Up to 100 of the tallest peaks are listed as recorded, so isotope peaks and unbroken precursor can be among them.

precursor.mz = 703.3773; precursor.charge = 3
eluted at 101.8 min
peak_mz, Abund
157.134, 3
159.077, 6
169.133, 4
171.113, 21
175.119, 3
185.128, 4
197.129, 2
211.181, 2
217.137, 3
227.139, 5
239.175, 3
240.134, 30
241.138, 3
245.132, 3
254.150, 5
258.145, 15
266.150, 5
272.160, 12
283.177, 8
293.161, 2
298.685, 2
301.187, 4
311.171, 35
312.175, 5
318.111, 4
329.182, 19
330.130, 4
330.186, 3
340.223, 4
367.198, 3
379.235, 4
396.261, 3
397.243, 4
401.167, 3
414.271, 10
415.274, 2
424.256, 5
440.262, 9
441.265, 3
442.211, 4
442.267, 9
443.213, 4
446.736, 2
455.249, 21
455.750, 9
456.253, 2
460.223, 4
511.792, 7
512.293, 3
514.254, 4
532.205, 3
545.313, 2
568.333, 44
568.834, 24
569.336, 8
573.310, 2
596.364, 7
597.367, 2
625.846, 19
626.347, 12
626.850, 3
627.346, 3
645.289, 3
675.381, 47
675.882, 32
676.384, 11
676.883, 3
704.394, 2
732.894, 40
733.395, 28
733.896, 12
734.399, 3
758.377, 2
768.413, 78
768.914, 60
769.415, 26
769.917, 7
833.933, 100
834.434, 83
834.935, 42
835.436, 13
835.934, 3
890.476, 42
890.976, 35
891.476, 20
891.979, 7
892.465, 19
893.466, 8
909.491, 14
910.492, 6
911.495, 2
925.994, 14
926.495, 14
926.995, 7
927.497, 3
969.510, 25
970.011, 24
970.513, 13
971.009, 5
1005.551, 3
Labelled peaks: 157.134 = internal-AL-CO, 159.077 = internal-SA, 171.113 = b2, 175.119 = y1, 185.128 = internal-AL, 217.137 = internal-LM-CO, 240.134 = b3-H2O, 241.138 = b3-H2O isotope, 245.132 = internal-LM, 254.150 = internal-LSA-H2O, 258.145 = b3, 266.150 = internal-PAP, 272.160 = internal-LSA, 298.685 = y5^2, 301.187 = a4, 311.171 = b4-H2O, 312.175 = b4-H2O isotope, 318.111 = internal-MAD, 329.182 = b4, 330.130 = internal-DVD, 330.186 = b4 isotope, 401.167 = internal-ADVD, 414.271 = a5, 415.274 = a5 isotope, 424.256 = b5-H2O, 440.262 = y4, 441.265 = y4 isotope, 442.267 = b5, 443.213 = internal-DVDL, 446.736 = y8-NH3^2, 455.249 = y8^2, 455.750 = y8^2 isotope, 456.253 = y8^2 2nd isotope, 511.792 = y9^2, 512.293 = y9^2 isotope, 545.313 = a6, 568.333 = y10^2, 568.834 = y10^2 isotope, 569.336 = y10^2 2nd isotope, 573.310 = b6, 596.364 = y5, 597.367 = y5 isotope, 625.846 = y11^2, 626.347 = y11^2 isotope, 626.850 = y11^2 2nd isotope, 627.346 = y11^2 3rd isotope, 675.381 = y12^2, 675.882 = y12^2 isotope, 676.384 = y12^2 2nd isotope, 676.883 = y12^2 3rd isotope, 732.894 = y13^2, 733.395 = y13^2 isotope, 733.896 = y13^2 2nd isotope, 734.399 = y13^2 3rd isotope, 768.413 = y14^2, 768.914 = y14^2 isotope, 769.415 = y14^2 2nd isotope, 769.917 = y14^2 3rd isotope, 833.933 = y15^2, 834.434 = y15^2 isotope, 834.935 = y15^2 2nd isotope, 835.436 = y15^2 3rd isotope, 890.476 = y16^2, 890.976 = y16^2 isotope, 891.476 = y16^2 2nd isotope, 891.979 = y16^2 3rd isotope, 892.465 = y8-NH3, 893.466 = y8-NH3 isotope, 909.491 = y8, 910.492 = y8 isotope, 911.495 = y8 2nd isotope, 925.994 = y17^2, 926.495 = y17^2 isotope, 926.995 = y17^2 2nd isotope, 927.497 = y17^2 3rd isotope, 969.510 = y18^2, 970.011 = y18^2 isotope, 970.513 = y18^2 2nd isotope, 971.009 = y18^2 3rd isotope, 1005.551 = y9-NH3
First choice: GLSALMADVDLIPSERPAPR (99%)
Mods: none | Calculated monoisotopic mass: 2107.1096 Da | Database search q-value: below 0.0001 | Source protein: ParB-like partition protein (Pden_0007, A1AXY0) | Location: 14-33 | Organism: Paracoccus denitrificans | Observed mass: 2107.110 Da

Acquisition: The sample was taken from Paracoccus denitrificans PD1222. Sample details: strain: PD1222; material: cells; time: mid-exponential phase; extract: SDS lysate, tryptic peptides (SP3). Proteins were proteolysed with trypsin. Instrument used: Q Exactive.